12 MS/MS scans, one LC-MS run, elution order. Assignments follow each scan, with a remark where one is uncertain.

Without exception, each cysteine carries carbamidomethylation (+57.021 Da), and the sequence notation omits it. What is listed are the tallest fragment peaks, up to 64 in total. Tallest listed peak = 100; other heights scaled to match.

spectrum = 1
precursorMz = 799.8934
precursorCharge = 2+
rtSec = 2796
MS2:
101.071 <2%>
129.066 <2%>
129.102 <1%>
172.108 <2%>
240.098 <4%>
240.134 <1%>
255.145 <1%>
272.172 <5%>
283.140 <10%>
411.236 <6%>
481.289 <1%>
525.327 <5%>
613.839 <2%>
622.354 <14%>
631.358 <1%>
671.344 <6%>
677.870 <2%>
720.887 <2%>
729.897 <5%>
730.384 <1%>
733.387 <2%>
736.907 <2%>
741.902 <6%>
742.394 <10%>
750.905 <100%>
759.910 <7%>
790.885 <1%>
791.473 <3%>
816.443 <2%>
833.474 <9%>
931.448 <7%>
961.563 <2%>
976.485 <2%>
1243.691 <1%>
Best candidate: [Acetyl]-SQPGQKPAAS[Phospho]PRPR (very likely)
Chemical formula: C64H108N23O23P | Measured neutral mass: 1597.772 Da
Identified fragments:
101.071 → immonium Q
240.098 → b2-18
240.134 → internal PAA
255.145 → y2-17
272.172 → y2
283.140 → internal QPG
411.236 → internal PGQK
481.289 → y9-98(2+)
525.327 → y4
622.354 → y12-98(2+)
671.344 → y12(2+)
750.905 → precursor-98(2+)
790.885 → precursor-18(2+)
833.474 → y8-98
931.448 → y8
961.563 → y9-98
976.485 → b10-98
1243.691 → y12-98

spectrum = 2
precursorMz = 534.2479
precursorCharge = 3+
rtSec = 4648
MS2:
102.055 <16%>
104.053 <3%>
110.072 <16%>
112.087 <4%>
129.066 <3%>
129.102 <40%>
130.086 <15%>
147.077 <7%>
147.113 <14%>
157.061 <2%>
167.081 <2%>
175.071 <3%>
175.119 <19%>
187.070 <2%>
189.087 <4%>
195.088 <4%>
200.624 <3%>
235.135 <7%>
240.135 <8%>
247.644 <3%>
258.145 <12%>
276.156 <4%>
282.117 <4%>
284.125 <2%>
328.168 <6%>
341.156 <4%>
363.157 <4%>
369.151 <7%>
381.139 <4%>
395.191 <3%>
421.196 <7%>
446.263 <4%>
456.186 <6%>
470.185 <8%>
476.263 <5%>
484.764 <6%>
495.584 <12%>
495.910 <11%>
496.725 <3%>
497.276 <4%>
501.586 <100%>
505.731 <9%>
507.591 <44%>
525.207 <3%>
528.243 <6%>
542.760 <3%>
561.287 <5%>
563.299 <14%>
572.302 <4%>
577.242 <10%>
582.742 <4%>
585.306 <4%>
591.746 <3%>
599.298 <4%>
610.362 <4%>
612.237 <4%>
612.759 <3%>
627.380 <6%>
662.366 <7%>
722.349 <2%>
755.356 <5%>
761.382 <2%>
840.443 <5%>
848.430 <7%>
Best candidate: RSRS[Phospho]GEGEVSGLMR (very likely) / RS[Phospho]RSGEGEVSGLMR (long shot)
The doubt is over which residue is modified.
Chemical formula: C59H106N23O25PS | Measured neutral mass: 1599.722 Da
Identified fragments under the best match:
102.055 → immonium E
104.053 → immonium M
112.087 → immonium R-17
175.119 → y1
200.624 → b3(2+)
235.135 → b4-98(2+)
240.135 → internal SGL-18
258.145 → internal SGL
284.125 → b4(2+)
328.168 → b6-98(2+)
421.196 → b8-98(2+)
470.185 → b8(2+)
476.263 → y4
501.586 → precursor-98(3+)
528.243 → precursor-18(3+)
542.760 → b11-98(2+)
563.299 → y5
582.742 → b11-18(2+)
591.746 → b11(2+)
599.298 → b12-98(2+)
662.366 → y6
848.430 → y8

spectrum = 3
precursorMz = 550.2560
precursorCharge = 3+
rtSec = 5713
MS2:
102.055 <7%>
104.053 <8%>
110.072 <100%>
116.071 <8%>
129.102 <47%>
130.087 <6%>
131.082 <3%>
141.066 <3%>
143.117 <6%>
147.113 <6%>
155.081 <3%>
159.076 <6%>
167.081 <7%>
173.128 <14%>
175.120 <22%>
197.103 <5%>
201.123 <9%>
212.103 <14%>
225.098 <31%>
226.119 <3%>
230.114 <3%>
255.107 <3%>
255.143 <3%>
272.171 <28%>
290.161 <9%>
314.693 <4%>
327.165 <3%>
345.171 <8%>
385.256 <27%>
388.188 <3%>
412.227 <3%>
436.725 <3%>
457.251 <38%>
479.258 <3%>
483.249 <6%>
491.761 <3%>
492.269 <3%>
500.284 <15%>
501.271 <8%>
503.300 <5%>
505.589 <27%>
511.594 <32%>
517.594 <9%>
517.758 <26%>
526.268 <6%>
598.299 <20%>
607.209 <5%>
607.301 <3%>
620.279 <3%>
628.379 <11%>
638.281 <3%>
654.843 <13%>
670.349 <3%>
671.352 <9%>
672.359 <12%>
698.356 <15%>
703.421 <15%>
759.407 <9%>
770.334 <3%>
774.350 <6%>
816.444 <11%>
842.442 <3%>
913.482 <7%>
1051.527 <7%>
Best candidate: HSLSGSS[Phospho]PGMKDIPR (very likely)
Chemical formula: C65H110N21O25PS | Measured neutral mass: 1647.746 Da
Identified fragments:
104.053 → immonium M
110.072 → immonium H
155.081 → internal PG
173.128 → internal SL-28
175.120 → y1
197.103 → a2
201.123 → internal SL
225.098 → b2
255.143 → y2-17
272.171 → y2
314.693 → y5(2+)
385.256 → y3
457.251 → y8(2+)
491.761 → y9-98(2+)
500.284 → y4
517.594 → precursor-98(3+)
607.301 → y12-98(2+)
628.379 → y5
638.281 → b7-98
816.444 → y7
913.482 → y8

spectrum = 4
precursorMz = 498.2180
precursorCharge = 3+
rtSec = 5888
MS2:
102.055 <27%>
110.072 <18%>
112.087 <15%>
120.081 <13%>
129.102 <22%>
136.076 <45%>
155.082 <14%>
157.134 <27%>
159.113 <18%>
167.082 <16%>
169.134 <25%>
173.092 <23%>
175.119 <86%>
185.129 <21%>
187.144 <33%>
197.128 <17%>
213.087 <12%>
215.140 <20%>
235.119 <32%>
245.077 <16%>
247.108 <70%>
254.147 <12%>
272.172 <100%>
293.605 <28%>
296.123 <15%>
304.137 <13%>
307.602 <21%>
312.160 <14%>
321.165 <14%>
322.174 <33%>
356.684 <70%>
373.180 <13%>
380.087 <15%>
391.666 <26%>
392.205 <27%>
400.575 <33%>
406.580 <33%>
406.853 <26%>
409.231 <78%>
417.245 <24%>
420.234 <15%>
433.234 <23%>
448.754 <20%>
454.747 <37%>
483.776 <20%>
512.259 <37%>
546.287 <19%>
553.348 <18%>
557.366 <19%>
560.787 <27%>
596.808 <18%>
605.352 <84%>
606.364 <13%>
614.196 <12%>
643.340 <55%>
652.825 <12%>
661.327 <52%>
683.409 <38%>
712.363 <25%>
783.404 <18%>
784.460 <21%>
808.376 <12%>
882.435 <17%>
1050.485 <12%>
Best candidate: [Gln->pyro-Glu]-QYPDS[Phospho]PHPVPHR (near certain)
Chemical formula: C64H90N19O21P | Measured neutral mass: 1491.632 Da
Identified fragments:
110.072 → immonium H
112.087 → immonium R-17
136.076 → immonium Y
175.119 → y1
247.108 → a2
380.087 → internal PDS[Phospho]
392.205 → y3-17
406.853 → y10(3+)
409.231 → y3
420.234 → y7(2+)
454.747 → y8-98(2+)
512.259 → y9-98(2+)
560.787 → y10-98(2+)
605.352 → y5
614.196 → internal PDS[Phospho]PH

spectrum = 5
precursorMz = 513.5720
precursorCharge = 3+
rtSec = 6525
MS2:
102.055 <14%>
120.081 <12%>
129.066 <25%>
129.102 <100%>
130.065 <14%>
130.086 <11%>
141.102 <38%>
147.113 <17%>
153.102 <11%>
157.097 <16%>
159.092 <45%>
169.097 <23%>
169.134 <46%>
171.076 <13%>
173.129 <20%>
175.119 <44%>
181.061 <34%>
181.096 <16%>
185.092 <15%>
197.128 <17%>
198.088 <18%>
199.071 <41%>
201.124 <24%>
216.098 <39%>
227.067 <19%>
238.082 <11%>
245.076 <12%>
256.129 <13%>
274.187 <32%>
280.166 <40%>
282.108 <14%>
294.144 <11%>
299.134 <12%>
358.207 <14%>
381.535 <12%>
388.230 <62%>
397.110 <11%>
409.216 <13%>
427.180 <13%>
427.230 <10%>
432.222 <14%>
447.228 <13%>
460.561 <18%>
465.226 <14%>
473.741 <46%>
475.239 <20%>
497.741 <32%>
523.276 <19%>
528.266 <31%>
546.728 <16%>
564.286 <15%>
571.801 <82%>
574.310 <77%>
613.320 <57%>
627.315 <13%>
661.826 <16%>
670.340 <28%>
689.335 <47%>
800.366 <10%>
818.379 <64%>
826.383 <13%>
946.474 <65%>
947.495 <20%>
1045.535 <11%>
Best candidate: TNT[Phospho]PVKEDWNVR (near certain)
Chemical formula: C63H100N19O24P | Measured neutral mass: 1537.694 Da
Identified fragments:
102.055 → immonium E
159.092 → immonium W
169.134 → internal PV-28
175.119 → y1
197.128 → internal PV
198.088 → b2-18
199.071 → b2-17
216.098 → b2
227.067 → internal ED-18
245.076 → internal ED
274.187 → y2
299.134 → b3-98
381.535 → y9(3+)
388.230 → y3
397.110 → b3
465.226 → y7-17(2+)
473.741 → y7(2+)
523.276 → y8(2+)
571.801 → y9(2+)
574.310 → y4
613.320 → y10-98(2+)
670.340 → y11-98(2+)
689.335 → y5
800.366 → y6-18
818.379 → y6
946.474 → y7
1045.535 → y8

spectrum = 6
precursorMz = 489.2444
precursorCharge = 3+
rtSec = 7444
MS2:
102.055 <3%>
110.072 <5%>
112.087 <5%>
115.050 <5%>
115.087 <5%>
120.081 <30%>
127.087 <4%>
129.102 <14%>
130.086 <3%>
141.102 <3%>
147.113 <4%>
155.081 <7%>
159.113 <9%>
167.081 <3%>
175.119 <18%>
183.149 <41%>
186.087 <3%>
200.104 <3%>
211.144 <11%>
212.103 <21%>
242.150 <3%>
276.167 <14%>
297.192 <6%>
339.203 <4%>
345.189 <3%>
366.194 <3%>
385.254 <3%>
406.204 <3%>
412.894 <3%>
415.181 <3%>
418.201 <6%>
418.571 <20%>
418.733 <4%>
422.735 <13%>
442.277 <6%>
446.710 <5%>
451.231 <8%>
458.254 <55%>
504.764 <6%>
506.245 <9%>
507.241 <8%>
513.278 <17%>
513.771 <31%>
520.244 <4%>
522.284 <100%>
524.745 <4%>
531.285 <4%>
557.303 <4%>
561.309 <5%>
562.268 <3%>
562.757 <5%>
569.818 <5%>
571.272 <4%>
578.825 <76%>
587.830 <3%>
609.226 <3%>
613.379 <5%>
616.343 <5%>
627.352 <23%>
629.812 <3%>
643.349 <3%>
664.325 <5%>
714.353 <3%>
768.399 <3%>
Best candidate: GGPLQALTRES[Phospho]TR (likely) / GGPLQALT[Phospho]RESTR (long shot)
The doubt is over which residue is modified.
Measured neutral mass: 1464.711 Da
Identified fragments under the best match:
102.055 → immonium E
112.087 → immonium R-17
115.050 → b2
127.087 → internal GP-28
155.081 → internal GP
175.119 → y1
183.149 → internal PL-28
200.104 → internal QA
211.144 → internal PL
212.103 → b3
242.150 → internal LQ
276.167 → y2
339.203 → internal PLQ
345.189 → y3-98
366.194 → y6-98(2+)
415.181 → y6(2+)
422.735 → y7-98(2+)
442.277 → internal ALTR
451.231 → y11(3+)
458.254 → y8-98(2+)
507.241 → y8(2+)
522.284 → y9-98(2+)
562.268 → y9-18(2+)
562.757 → y9-17(2+)
571.272 → y9(2+)
578.825 → y10-98(2+)
627.352 → y11-98(2+)

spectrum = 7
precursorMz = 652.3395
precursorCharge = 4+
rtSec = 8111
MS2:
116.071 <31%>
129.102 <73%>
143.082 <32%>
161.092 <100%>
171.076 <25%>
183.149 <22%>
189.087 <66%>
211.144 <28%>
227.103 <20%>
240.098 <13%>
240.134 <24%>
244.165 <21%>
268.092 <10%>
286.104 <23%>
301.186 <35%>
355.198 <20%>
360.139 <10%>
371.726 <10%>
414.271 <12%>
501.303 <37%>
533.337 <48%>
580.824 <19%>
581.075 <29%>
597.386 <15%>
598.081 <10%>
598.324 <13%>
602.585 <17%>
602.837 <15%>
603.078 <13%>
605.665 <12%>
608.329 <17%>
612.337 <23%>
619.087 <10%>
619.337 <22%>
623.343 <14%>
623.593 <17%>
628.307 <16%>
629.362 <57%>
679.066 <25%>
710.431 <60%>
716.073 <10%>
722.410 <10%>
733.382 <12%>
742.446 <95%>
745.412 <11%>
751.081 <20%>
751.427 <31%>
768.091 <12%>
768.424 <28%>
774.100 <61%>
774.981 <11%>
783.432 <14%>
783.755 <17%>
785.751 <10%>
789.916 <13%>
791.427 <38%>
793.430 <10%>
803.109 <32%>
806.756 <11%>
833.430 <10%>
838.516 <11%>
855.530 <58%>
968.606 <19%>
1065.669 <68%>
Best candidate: TSSS[Phospho]ETEEKKPEKPLILQSLGPK (toss-up) / TSS[Phospho]SETEEKKPEKPLILQSLGPK (long shot) / TSSSET[Phospho]EEKKPEKPLILQSLGPK (long shot) / TS[Phospho]SSETEEKKPEKPLILQSLGPK (long shot)
The doubt is over which residue is modified.
Measured neutral mass: 2605.329 Da
Identified fragments under the best match:
129.102 → y1-18
161.092 → a2
171.076 → b2-18
183.149 → internal PL-28
189.087 → b2
211.144 → internal PL
227.103 → internal PE
244.165 → y2
301.186 → y3
355.198 → internal KPE
360.139 → internal ETE
371.726 → y7(2+)
414.271 → y4
501.303 → y5
533.337 → y10(2+)
597.386 → y11(2+)
612.337 → y6-17
629.362 → y6
679.066 → y18(3+)
710.431 → y13(2+)
742.446 → y7
806.756 → y21(3+)
855.530 → y8
968.606 → y9
1065.669 → y10

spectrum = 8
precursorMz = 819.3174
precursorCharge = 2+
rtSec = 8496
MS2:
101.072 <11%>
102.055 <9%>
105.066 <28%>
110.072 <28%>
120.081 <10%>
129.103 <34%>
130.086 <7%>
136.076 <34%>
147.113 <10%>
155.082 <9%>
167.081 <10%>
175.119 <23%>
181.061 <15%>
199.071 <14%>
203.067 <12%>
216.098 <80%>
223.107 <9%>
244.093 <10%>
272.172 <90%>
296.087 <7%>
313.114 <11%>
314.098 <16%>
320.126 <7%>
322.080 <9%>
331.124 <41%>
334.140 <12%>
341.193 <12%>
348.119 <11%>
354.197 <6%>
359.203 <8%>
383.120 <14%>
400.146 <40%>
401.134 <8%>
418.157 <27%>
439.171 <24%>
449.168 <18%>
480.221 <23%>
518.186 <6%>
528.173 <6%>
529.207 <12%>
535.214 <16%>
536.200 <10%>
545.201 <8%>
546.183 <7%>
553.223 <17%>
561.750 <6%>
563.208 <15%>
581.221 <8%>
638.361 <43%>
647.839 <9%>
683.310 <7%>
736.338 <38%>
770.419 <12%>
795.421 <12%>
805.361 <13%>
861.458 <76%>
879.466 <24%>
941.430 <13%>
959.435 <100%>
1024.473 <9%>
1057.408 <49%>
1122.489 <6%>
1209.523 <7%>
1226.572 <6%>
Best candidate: SQDSYPGS[Phospho]PSLS[Phospho]PR (near certain)
Chemical formula: C62H98N18O30P2 | Measured neutral mass: 1636.620 Da
Identified fragments:
101.072 → immonium Q
136.076 → immonium Y
155.082 → internal PG
175.119 → y1
199.071 → b2-17
203.067 → internal DS
216.098 → b2
244.093 → internal QD
272.172 → y2
313.114 → b3-18
314.098 → b3-17
322.080 → internal PGS[Phospho]
331.124 → b3
341.193 → y3-98
400.146 → b4-18
401.134 → b4-17
418.157 → b4
439.171 → y3
480.221 → y9-98(2+)
529.207 → y9(2+)
553.223 → a5
561.750 → y10-98(2+)
563.208 → b5-18
581.221 → b5
638.361 → y6-98
736.338 → y6
805.361 → y7-98
959.435 → y9-98
1057.408 → y9
1122.489 → y10-98
1209.523 → y11-98

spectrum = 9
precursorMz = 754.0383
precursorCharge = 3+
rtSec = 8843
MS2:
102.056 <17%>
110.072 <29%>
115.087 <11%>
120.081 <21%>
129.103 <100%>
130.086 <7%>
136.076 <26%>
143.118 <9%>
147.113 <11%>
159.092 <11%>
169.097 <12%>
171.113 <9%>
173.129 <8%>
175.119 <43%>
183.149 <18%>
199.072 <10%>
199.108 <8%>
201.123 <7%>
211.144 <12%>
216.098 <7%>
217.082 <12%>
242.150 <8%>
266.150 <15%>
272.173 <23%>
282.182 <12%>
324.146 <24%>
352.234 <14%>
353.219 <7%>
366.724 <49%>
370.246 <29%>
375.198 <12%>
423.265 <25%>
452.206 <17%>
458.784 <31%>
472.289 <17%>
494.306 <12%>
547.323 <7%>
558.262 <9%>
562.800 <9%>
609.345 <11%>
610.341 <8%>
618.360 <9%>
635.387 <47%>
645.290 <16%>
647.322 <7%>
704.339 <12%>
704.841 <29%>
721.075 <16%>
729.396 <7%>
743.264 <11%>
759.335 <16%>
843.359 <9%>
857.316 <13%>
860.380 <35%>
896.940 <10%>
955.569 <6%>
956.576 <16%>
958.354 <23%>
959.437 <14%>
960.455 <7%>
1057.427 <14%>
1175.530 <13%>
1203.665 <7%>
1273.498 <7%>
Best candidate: GLKAPPAPLAASEVTNSNS[Phospho]AER (very likely)
Chemical formula: C92H155N28O36P | Measured neutral mass: 2259.093 Da
Identified fragments:
102.056 → immonium E
143.118 → a2
169.097 → internal AP
171.113 → b2
173.129 → internal VT-28
175.119 → y1
183.149 → internal PL-28
199.072 → internal SE-18
201.123 → internal VT
211.144 → internal PL
216.098 → internal TN
217.082 → internal SE
266.150 → internal APP
282.182 → b3-17
352.234 → b4-18
353.219 → b4-17
366.724 → b8(2+)
370.246 → b4
375.198 → y3
423.265 → b9(2+)
458.784 → b10(2+)
494.306 → b11(2+)
547.323 → b6-17
558.262 → y5-98
618.360 → b7-17
635.387 → b7
645.290 → y6-98
743.264 → y6
759.335 → y7-98
857.316 → y7
860.380 → y8-98
896.940 → y18-98(2+)
958.354 → y8
1057.427 → y9
1175.530 → y11-98
1203.665 → b13
1273.498 → y11

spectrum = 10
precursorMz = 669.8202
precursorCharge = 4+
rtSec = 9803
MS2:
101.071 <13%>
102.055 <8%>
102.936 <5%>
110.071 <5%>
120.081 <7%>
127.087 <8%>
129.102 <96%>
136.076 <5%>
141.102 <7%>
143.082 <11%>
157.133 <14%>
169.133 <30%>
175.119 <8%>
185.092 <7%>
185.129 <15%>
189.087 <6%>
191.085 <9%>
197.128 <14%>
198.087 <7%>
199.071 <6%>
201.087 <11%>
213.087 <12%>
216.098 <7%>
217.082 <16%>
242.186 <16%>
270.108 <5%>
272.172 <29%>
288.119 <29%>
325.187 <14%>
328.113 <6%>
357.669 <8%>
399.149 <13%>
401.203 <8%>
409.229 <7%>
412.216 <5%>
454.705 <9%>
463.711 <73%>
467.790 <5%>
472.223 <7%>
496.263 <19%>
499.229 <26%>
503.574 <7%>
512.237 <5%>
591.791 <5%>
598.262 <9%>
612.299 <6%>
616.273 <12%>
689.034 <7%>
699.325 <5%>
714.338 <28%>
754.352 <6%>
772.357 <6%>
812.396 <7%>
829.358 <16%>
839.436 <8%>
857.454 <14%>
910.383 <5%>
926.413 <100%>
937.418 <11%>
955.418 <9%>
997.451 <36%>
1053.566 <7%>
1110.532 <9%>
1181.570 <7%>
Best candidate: LKPSAS[Phospho]FGSPVQSEALAPDSMSHPR (toss-up) / LKPS[Phospho]ASFGSPVQSEALAPDSMSHPR (long shot) / LKPSASFGS[Phospho]PVQSEALAPDSMSHPR (long shot)
The doubt is over which residue is modified.
Measured neutral mass: 2675.252 Da
Identified fragments under the best match:
101.071 → immonium Q
102.055 → immonium E
110.071 → immonium H
120.081 → immonium F
157.133 → internal AL-28
169.133 → internal PV-28
175.119 → y1
185.092 → internal PS
185.129 → internal AL
189.087 → internal SE-28
197.128 → internal PV
198.087 → internal QS-18
199.071 → internal SE-18
201.087 → internal EA
213.087 → internal PD
216.098 → internal QS
217.082 → internal SE
242.186 → b2
270.108 → internal SEA-18
272.172 → y2
288.119 → internal SEA
325.187 → internal PVQ
357.669 → y6(2+)
401.203 → internal SEAL
409.229 → y3
412.216 → internal SPVQ
454.705 → y8-18(2+)
463.711 → y8(2+)
496.263 → y4
499.229 → y9(2+)
612.299 → internal PVQSEA
699.325 → y13(2+)
714.338 → y6
754.352 → y14-18(2+)
829.358 → y7
857.454 → b9-98
926.413 → y8
937.418 → b9-18
955.418 → b9
997.451 → y9
1053.566 → b11-98
1110.532 → y10
1181.570 → y11

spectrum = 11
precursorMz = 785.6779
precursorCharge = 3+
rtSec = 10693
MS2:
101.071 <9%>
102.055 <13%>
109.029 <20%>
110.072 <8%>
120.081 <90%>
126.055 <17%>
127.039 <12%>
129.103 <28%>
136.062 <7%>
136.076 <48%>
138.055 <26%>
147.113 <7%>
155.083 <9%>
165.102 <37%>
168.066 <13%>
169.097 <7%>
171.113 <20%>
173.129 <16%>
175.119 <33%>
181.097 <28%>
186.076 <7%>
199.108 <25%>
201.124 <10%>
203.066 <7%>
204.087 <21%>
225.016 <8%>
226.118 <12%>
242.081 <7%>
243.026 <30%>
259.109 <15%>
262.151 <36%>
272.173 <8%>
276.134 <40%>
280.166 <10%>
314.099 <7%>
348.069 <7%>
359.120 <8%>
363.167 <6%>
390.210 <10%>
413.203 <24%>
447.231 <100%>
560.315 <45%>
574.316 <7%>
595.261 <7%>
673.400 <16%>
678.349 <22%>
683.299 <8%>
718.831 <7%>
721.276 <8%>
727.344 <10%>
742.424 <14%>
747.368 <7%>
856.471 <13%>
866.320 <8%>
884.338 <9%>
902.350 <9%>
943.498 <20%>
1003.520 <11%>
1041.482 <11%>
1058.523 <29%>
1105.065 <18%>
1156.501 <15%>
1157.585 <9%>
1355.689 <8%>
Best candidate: FQSDSSSYPTVDSNS[Phospho]LLGQSR (near certain)
Chemical formula: C95H148N27O41P | Measured neutral mass: 2354.012 Da
Identified fragments:
101.071 → immonium Q
120.081 → immonium F
136.076 → immonium Y
171.113 → internal LG
173.129 → internal TV-28
175.119 → y1
181.097 → internal PT-18
199.108 → internal PT
201.124 → internal TV
203.066 → internal SD
259.109 → b2-17
262.151 → y2
276.134 → b2
363.167 → b3
390.210 → y3
413.203 → internal PTVD
447.231 → y4
560.315 → y5
673.400 → y6
678.349 → y13-98(2+)
718.831 → y13-17(2+)
721.276 → b7-18
727.344 → y13(2+)
742.424 → y7-98
856.471 → y8-98
884.338 → b8-18
902.350 → b8
943.498 → y9-98
1041.482 → y9
1058.523 → y10-98
1156.501 → y10
1157.585 → y11-98
1355.689 → y13-98

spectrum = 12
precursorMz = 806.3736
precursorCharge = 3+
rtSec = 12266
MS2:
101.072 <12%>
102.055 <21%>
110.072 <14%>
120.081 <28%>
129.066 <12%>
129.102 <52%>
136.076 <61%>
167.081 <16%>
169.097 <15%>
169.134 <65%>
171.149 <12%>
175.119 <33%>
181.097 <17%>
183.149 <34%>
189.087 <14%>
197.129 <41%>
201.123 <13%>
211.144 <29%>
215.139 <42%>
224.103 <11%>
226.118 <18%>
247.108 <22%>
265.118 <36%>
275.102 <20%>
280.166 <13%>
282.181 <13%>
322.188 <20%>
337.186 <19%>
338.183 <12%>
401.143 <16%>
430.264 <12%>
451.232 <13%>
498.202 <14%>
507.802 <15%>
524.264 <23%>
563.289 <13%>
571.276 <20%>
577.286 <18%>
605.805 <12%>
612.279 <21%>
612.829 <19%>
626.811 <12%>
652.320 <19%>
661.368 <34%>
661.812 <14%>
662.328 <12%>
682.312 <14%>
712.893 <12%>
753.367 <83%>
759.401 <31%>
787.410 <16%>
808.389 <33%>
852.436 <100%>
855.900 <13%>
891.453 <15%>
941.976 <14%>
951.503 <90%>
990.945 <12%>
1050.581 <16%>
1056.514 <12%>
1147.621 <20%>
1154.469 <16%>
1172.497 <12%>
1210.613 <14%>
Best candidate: EYGS[Phospho]PLKAYT[Phospho]PVVVTQWYR (very likely) / EYGSPLKAY[Phospho]T[Phospho]PVVVTQWYR (long shot)
The doubt is over which residue is modified.
Chemical formula: C107H159N25O35P2 | Measured neutral mass: 2416.099 Da
Identified fragments under the best match:
101.072 → immonium Q
102.055 → a1
136.076 → immonium Y
175.119 → y1
265.118 → a2
275.102 → b2-18
338.183 → y2
524.264 → y3
652.320 → y4
753.367 → y5
852.436 → y6
941.976 → y15-18(2+)
951.503 → y7
1050.581 → y8
1147.621 → y9
1172.497 → b10-98

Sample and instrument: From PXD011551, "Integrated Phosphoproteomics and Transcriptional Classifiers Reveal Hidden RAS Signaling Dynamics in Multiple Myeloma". Organism(s): Homo sapiens. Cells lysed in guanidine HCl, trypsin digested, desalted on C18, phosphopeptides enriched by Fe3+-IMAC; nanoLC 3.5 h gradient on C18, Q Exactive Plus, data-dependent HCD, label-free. The sample was digested using trypsin. The peptide ions were fragmented by HCD; the mass spectrometer was Q Exactive Plus.